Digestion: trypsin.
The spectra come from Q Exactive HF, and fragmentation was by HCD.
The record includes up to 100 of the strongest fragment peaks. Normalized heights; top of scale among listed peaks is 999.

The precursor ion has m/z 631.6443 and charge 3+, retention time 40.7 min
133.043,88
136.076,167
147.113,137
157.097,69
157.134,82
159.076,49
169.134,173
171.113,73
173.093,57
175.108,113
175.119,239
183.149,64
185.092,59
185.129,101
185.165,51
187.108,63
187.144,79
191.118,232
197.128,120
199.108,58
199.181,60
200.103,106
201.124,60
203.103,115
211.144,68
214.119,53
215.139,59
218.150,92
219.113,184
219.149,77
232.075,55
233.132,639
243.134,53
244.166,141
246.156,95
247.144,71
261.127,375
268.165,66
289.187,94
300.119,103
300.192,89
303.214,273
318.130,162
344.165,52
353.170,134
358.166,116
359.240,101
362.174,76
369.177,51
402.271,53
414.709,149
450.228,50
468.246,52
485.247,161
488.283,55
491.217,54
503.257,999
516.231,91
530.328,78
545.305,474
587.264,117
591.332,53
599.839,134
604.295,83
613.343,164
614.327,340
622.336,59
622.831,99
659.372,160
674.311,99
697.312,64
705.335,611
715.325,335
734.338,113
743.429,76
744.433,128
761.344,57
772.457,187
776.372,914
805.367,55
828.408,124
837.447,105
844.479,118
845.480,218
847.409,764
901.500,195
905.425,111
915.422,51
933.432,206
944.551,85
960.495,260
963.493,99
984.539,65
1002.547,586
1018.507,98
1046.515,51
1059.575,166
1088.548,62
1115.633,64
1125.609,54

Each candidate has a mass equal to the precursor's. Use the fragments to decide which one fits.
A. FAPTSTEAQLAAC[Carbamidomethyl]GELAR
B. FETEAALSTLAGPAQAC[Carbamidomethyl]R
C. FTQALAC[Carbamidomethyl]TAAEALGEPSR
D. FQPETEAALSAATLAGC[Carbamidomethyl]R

Choice A, FAPTSTEAQLAAC[Carbamidomethyl]GELAR. Matches (b and y ions) = 16 for A, 2 for B, 1 for C and 1 for D.

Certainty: 99%
Peak labels: 133.043: immonium C(cam); 175.119: y1; 191.118: a2; 219.113: b2; 246.156: y2; 300.119: internal-STE-H2O; 318.130: internal-STE; 344.165: y6-H2O^2; 353.170: y6^2; 359.240: y3; 488.283: y4; 516.231: internal-PTSTE; 545.305: y5; 587.264: internal-PTSTEA; 705.335: y6; 734.338: b7; 776.372: y7; 805.367: b8; 847.409: y8; 915.422: b9-H2O; 933.432: b9; 960.495: y9; 1046.515: b10; 1088.548: y10